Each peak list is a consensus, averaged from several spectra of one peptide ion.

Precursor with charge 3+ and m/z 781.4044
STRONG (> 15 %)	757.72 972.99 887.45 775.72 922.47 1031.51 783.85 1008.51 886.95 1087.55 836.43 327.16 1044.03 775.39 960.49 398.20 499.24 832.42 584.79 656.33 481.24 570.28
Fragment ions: b4 327.16; b5 398.20; b6-H2O 481.24; b6 499.24; b7 570.28; y10^2 584.79; b14^2 656.33; y22^3 757.72; parent-H2O^3 775.39; parent-NH3^3 775.72; y7 832.42; y15^2 836.43; y16^2 886.95; y16^2 M+1 887.45; y17^2 922.47; y8 960.49; y18^2 972.99; y19^2 1008.51; y20^2 1044.03; y21^2 1087.55
Best hit: APSAATATGFLSVHAQEQSELVK - 0.99
Mods: none | Bond coverage: 12 of 22

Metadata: Organism(s): Zea mays. Fragmentation = CID.